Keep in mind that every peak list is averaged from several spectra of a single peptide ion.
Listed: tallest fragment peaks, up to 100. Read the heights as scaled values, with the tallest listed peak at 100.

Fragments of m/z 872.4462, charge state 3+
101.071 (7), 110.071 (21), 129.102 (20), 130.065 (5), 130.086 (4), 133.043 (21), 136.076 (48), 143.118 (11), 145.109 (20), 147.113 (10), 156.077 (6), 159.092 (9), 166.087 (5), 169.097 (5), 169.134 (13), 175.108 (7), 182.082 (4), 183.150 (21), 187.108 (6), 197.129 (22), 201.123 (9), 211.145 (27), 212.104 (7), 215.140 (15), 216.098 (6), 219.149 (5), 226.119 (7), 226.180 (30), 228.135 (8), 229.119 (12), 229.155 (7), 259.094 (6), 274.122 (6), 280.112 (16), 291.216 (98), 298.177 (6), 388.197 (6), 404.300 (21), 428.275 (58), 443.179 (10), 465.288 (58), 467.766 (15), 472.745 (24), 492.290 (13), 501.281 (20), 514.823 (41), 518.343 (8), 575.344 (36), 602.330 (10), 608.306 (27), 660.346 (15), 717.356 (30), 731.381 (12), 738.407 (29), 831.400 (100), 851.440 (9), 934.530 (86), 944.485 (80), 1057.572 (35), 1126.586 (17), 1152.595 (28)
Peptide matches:
  (+144.10)-ENLTDNILC(+57.02)FVSMPVYFHK(+144.10) [0.99]
PTMs: an iTRAQ 4-plex tag on the N-terminus, carbamidomethylation on C9 and an iTRAQ 4-plex tag on K19
Molecular formula: C114[13C]6H183N27[15N]2O32S2
Explained intensity: 62%
Bond coverage: 13 of 18
Stretches of unproven order: E1-N2, C9-V11, S12-M13, P14-V15
Identified fragments: 110.071 -> imm(H), 133.043 -> imm(C(cam)), 136.076 -> imm(Y), 145.109 -> whole tag, 169.097 -> internal VS-H2O, 169.134 -> internal PV-CO, 187.108 -> internal VS, 197.129 -> internal PV, 215.140 -> internal LT, 228.135 -> internal NL, 274.122 -> internal LC(+57.02), 291.216 -> y1, 388.197 -> b2, 428.275 -> y2, 467.766 -> y6 2+, 501.281 -> b3, 575.344 -> y3, 602.330 -> b4, 717.356 -> b5, 738.407 -> y4, 831.400 -> b6, 934.530 -> y6, 944.485 -> b7, 1057.572 -> b8, 1152.595 -> y8

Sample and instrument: Sample from Plasmodium falciparum. Fragmentation was carried out by HCD.